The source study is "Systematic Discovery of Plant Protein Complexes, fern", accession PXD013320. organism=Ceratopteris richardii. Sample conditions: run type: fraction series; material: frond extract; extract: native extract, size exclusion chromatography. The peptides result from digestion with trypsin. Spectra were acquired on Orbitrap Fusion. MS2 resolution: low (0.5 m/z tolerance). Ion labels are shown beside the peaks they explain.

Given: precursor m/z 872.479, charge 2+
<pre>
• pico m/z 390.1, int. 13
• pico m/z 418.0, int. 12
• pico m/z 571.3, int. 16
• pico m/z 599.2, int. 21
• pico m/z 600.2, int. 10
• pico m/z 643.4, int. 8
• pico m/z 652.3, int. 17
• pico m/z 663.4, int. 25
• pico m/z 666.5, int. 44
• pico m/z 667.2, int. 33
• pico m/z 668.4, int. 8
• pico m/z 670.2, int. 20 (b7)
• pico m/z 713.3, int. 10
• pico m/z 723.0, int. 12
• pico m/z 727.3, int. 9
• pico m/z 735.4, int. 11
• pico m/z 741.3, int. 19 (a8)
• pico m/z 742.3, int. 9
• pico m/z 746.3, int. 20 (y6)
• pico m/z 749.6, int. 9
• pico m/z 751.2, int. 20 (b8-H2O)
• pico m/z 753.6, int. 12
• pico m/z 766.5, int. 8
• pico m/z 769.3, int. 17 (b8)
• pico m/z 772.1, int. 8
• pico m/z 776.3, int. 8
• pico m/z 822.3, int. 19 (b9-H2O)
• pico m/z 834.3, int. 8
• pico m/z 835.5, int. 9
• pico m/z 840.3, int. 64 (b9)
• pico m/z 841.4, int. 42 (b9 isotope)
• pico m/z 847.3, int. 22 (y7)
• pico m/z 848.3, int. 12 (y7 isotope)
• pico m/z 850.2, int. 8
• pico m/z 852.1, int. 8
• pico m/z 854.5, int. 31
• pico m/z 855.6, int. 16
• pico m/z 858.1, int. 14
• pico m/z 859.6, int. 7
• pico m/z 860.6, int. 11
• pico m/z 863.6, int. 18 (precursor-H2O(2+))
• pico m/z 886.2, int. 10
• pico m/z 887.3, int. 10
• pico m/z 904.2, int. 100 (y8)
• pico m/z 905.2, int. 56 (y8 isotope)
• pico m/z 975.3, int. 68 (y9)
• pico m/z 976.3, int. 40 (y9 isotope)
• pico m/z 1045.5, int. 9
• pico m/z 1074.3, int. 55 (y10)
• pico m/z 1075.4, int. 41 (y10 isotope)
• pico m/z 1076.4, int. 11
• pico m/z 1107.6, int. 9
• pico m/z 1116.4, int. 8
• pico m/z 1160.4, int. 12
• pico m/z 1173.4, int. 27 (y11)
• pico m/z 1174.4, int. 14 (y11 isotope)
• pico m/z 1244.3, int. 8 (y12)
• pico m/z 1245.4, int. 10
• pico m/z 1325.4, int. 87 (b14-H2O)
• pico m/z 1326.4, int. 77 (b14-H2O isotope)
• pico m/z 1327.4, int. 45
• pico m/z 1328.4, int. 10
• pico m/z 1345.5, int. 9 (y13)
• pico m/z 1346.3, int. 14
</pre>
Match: VEGLTAVVAGTDTEILR
Confidence in the match: 99%
Mods: none
Elemental formula: C75H130N20O27
Calculated mass: 1742.9414 Da
Explained intensity: 60%
Cleavages seen: 8 of 16
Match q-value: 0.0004
Protein match: ABC transporter domain-containing protein (KP509_39G010600, A0A8T2PY18)
Taxon: Ceratopteris richardii
Order not fixed by the main ion series: V1-L4, D12-R17